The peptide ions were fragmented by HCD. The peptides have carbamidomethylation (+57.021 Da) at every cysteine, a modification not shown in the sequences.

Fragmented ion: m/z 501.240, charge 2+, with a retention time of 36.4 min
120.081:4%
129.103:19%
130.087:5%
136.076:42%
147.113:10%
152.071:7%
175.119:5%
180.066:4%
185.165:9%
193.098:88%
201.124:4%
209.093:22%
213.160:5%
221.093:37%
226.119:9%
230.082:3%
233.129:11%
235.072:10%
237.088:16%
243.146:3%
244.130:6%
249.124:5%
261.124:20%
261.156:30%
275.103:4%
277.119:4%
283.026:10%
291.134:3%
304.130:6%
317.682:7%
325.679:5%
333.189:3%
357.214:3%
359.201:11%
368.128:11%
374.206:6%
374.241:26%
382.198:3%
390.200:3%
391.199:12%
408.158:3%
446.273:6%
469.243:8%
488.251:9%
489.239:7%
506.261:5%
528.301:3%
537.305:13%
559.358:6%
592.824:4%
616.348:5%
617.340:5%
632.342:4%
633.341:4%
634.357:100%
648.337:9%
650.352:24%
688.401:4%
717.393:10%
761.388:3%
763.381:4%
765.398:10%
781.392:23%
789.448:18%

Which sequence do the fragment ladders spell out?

Taking the precursor at m/z 501.240 with its charge of 2+, we get a neutral mass of 1000.465 Da.

y series | from C-terminus | start H2O + H+ (19.018):
y1 147.113: +128.095 = K
y2 261.156: +114.043 = N
y3 374.241: +113.085 = L/I
y4 537.305: +163.064 = Y
y5 634.357: +97.052 = P
y6 781.392: +147.035 = M(+15.99)
Whole peptide (MH+) minus the last y ion: 220.08 = possibly G + Y (order not shown)

b ladder (N-terminus first), start = proton (1.007):
b2 221.093: +220.086 = possibly G + Y (order not shown)
b3 368.128: +147.035 = M(+15.99)

From these steps alone: (220.086 Da)M[+15.9949]PYLNK. Any L could be I.

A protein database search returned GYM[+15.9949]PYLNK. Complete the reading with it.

220.086: GY, 220.085 by calculation
Its calculated mass is 1000.469 Da, and the precursor gives 1000.465.

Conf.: confident, 99%
Peak identities: 129.103 is y1-H2O+, 130.087 is y1-NH3+, 136.076 is imm(Y), 147.113 is y1+, 193.098 is a2+, 221.093 is b2+, 233.129 is int. PY-CO, 243.146 is y2-H2O+, 244.130 is y2-NH3+, 261.124 is int. PY, 261.156 is y2+, 304.130 is b3-CH4SO+, 317.682 is y5++, 357.214 is y3-NH3+, 359.201 is y6-CH4SO++, 368.128 is b3+, 374.206 is int. PYL, 374.241 is y3+, 391.199 is y6++, 408.158 is int. YM[+15.9949]P, 469.243 is prec-CH4SO++, 488.251 is int. PYLN, 537.305 is y4+, 634.357 is y5+, 717.393 is y6-CH4SO+, 781.392 is y6+